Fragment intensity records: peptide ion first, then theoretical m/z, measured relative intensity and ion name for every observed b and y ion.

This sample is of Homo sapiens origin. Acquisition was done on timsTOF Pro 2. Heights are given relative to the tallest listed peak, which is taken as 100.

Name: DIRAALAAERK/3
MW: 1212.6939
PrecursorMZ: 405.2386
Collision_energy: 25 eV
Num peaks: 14
252.150 30 y4 2+
303.214 16 y2
385.219 24 b3
432.257 70 y3
456.251 19 b9 2+
456.257 30 b4
493.299 28 y9 2+
503.294 100 y4
527.294 34 b5
574.331 52 y5
640.378 48 b6
687.415 26 y6
711.415 31 b7
758.452 21 y7

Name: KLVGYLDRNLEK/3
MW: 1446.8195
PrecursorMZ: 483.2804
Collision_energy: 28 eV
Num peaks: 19
276.155 16 y2
341.255 45 b3
387.709 18 y6 2+
525.783 37 y8 2+
530.301 29 b9 2+
554.293 37 y9 2+
561.340 22 b5
586.843 37 b10 2+
603.828 75 y10 2+
651.364 46 b11 2+
659.383 16 y5
660.370 100 y11 2+
674.424 20 b6
774.410 22 y6
887.495 22 y7
1050.558 15 y8
1059.595 17 b9
1107.579 41 y9
1206.648 34 y10

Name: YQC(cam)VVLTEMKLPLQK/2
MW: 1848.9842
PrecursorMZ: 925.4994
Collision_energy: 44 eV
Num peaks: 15
388.255 62 y3
452.160 54 b3
485.308 44 y4
551.228 44 b4
598.392 54 y5
650.297 100 b5
726.487 45 y6
763.381 62 b6
857.528 38 y7
986.570 32 y8
1087.618 46 y9
1200.702 18 y10
1299.771 59 y11
1365.691 25 b11
1398.839 77 y12

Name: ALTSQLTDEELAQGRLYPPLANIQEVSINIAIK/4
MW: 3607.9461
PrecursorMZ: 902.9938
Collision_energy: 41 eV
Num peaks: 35
331.234 60 y3
373.208 30 b4
429.276 20 y8 2+
444.318 42 y4
501.267 42 b5
557.827 44 y10 2+
558.361 12 y5
614.351 100 b6
614.369 18 y11 2+
671.445 48 y6
706.909 40 y13 2+
715.398 35 b7
758.477 71 y7
807.410 33 b15 2+
830.425 5 b8
857.545 45 y8
860.504 11 y16 2+
863.952 39 b16 2+
945.484 66 b17 2+
986.588 62 y9
1042.537 51 b19 2+
1099.079 47 b20 2+
1114.647 47 y10
1134.597 10 b21 2+
1191.619 51 b22 2+
1201.595 32 b11
1204.687 5 y22 2+
1227.731 23 y11
1248.161 57 b23 2+
1261.229 50 y23 2+
1272.632 28 b12
1325.750 22 y24 2+
1376.711 16 b25 2+
1412.811 13 y13
1426.245 16 b26 2+

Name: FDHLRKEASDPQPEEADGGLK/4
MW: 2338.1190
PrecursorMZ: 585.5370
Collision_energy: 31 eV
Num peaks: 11
400.162 44 b3
458.225 85 y9 2+
499.264 77 b8 2+
542.780 87 b9 2+
560.304 7 y6
600.294 100 b10 2+
648.820 36 b11 2+
689.346 53 y7
712.849 76 b12 2+
818.389 67 y8
915.442 62 y9

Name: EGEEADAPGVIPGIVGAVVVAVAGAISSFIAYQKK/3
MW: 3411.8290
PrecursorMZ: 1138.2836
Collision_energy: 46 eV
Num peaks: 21
403.266 79 y3
445.157 74 b4
516.194 93 b5
566.330 62 y4
631.221 79 b6
702.258 100 b7
955.400 39 b10
1068.484 66 b11
1071.583 47 y9
1173.183 44 y24 2+
1229.725 50 y25 2+
1279.259 71 y26 2+
1307.770 52 y27 2+
1312.726 69 y12
1335.643 37 b14
1356.297 66 y28 2+
1391.815 45 y29 2+
1449.329 54 y30 2+
1482.832 59 y14
1491.733 54 b16
1652.937 7 y16

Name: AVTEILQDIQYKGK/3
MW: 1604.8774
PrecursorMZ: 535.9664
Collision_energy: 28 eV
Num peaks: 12
490.264 70 y8 2+
495.293 59 y4
546.806 94 y9 2+
603.348 100 y10 2+
623.351 46 y5
667.869 54 y11 2+
718.393 93 y12 2+
736.435 18 y6
851.462 38 y7
979.521 50 y8
1092.605 52 y9
1205.689 49 y10

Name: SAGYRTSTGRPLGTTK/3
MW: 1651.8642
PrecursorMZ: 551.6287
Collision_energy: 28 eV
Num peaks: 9
248.160 63 y2
406.230 100 y4
559.812 70 y11 2+
616.366 39 y6
636.310 59 b6
703.363 65 b14 2+
753.887 55 b15 2+
824.390 59 b8
829.489 64 y8

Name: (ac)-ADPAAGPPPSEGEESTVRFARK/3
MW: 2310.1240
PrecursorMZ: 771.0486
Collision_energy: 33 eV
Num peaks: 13
326.135 37 b3
397.172 45 b4
468.209 39 b5
521.319 11 y4
525.230 17 b6
640.341 22 y11 2+
796.905 24 y14 2+
845.431 76 y15 2+
893.958 100 y16 2+
922.469 62 y17 2+
957.987 24 y18 2+
993.506 22 y19 2+
1042.032 7 y20 2+

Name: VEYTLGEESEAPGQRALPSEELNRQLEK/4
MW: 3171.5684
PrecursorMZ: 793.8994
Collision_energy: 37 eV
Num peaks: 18
229.118 55 b2
389.239 74 y3
392.182 72 b3
493.229 90 b4
606.313 53 b5
623.325 99 y10 2+
663.335 7 b6
671.852 68 y11 2+
728.394 17 y12 2+
763.912 14 y13 2+
792.377 66 b7
983.029 100 y17 2+
1083.069 28 y19 2+
1126.585 15 y20 2+
1191.106 76 y21 2+
1208.532 33 b11
1284.138 86 y23 2+
1342.696 27 y11

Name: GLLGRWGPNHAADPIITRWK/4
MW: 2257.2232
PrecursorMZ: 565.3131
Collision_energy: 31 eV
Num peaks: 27
352.216 45 y5 2+
408.758 58 y6 2+
457.285 69 y7 2+
489.293 22 y3
497.319 24 b5
544.791 97 b10 2+
580.310 49 b11 2+
590.341 80 y4
654.365 22 y11 2+
673.342 100 b13 2+
683.399 25 b6
703.425 73 y5
711.386 29 y12 2+
721.868 27 b14 2+
740.420 25 b7
759.912 34 y13 2+
778.410 61 b15 2+
788.423 18 y14 2+
816.509 16 y6
881.463 32 y15 2+
885.476 32 b17 2+
913.562 34 y7
951.516 28 b9
1088.575 20 b10
1099.626 28 y9
1159.612 35 b11
1345.676 14 b13

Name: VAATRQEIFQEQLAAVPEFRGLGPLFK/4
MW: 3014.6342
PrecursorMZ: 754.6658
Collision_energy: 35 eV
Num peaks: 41
242.150 10 b3
294.181 29 y2
343.198 8 b4
378.704 17 b7 2+
435.246 15 b8 2+
499.299 15 b5
504.318 6 y4
508.780 16 b9 2+
517.811 19 y9 2+
561.340 26 y5
572.809 30 b10 2+
627.357 9 b6
630.859 51 y11 2+
637.330 36 b11 2+
680.393 34 y12 2+
701.360 32 b12 2+
715.911 52 y13 2+
751.430 100 y14 2+
756.400 37 b7
757.902 13 b13 2+
793.420 8 b14 2+
807.972 37 y15 2+
828.939 15 b15 2+
869.484 53 b8
872.001 26 y16 2+
887.546 12 y8
936.523 15 y17 2+
1000.552 16 y18 2+
1016.552 19 b9
1034.615 8 y9
1074.086 22 y19 2+
1130.628 10 y20 2+
1143.105 7 b20 2+
1144.611 7 b10
1163.657 4 y10
1256.669 5 b23 2+
1260.710 14 y11
1273.654 6 b11
1359.778 3 y12
1401.712 9 b12
1501.853 1 y14

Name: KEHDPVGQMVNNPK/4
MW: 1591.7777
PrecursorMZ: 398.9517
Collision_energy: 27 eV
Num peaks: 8
244.166 36 y2
395.204 27 b3
472.251 100 y4
510.231 9 b4
561.274 52 b10 2+
571.320 31 y5
763.373 20 b7
891.432 28 b8

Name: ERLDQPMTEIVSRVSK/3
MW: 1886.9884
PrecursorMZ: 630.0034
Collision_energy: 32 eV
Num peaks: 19
370.190 33 b6 2+
435.711 57 b7 2+
486.234 64 b8 2+
489.314 43 y4
509.798 61 y9 2+
514.262 65 b4
576.346 62 y5
607.298 52 b10 2+
642.321 56 b5
675.415 6 y6
687.874 100 y12 2+
778.398 45 b13 2+
788.499 19 y7
827.933 55 b14 2+
870.414 13 b7
917.541 12 y8
1018.589 30 y9
1100.504 24 b9
1213.588 51 b10